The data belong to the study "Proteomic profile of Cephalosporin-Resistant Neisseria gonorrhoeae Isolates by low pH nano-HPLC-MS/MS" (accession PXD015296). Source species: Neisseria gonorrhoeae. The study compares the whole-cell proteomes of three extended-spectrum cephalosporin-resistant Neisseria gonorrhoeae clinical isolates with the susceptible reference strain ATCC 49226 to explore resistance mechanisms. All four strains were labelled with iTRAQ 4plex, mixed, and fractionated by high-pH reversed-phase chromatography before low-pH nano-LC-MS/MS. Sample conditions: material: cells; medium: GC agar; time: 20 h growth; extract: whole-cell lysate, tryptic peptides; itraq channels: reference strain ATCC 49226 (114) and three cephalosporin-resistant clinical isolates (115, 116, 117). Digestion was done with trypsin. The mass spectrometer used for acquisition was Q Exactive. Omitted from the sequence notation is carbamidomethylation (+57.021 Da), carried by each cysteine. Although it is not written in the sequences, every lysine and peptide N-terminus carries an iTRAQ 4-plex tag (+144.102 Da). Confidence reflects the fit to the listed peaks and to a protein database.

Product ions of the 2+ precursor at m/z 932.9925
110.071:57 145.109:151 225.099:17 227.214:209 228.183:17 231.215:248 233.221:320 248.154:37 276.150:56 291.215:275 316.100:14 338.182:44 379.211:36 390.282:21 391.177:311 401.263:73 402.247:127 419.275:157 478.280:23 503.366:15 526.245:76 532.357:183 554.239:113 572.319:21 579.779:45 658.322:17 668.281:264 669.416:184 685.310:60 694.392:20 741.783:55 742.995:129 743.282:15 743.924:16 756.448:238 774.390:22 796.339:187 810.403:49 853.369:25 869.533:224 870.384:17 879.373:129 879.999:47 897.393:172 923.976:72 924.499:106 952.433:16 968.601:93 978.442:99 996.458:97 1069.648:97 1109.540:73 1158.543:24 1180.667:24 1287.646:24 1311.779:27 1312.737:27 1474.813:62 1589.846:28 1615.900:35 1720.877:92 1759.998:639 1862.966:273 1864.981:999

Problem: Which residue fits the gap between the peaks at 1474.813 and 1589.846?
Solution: The step is 115.033; aspartate (D) has residue mass 115.027 and matches it.

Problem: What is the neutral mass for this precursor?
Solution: A neutral mass of 1863.970 Da follows from (m/z − 1.00728) × 2.

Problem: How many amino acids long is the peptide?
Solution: Length: 13 residues.

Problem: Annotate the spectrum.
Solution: imm. H = 110.071, cleaved tag = 145.109, int. SH = 225.099, a1 = 248.154, b1 = 276.150, y1 = 291.215, int. LSH = 338.182, int. HLQ = 379.211, b2 = 391.177, y2-H2O = 401.263, y2-NH3 = 402.247, y2 = 419.275, a3 = 526.245, y3 = 532.357, b3 = 554.239, b4 = 668.281, y4 = 669.416, y5 = 756.448, b5 = 796.339, y6 = 869.533, b6-H2O = 879.373, b6 = 897.393, y7 = 968.601, b7-H2O = 978.442, b7 = 996.458, y8 = 1069.648, b8 = 1109.540, y11 = 1474.813, y12 = 1589.846, precursor = 1864.981

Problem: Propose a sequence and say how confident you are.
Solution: MDYNQTVLSHLQK
Confidence: 0.99
Alternatives: none in contention

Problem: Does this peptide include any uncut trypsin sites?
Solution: The peptide contains none.

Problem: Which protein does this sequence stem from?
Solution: Suppressor of fused domain protein (E8M63_12340, A0A1D3GD80), residues 1 to 13.

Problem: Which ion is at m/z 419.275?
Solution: For m/z 419.275, the assignment is y2: the last 2 residues (QK), charge 1+.

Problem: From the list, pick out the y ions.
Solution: y1, y2, y3, y4, y5, y6, y7, y8, y11 and y12.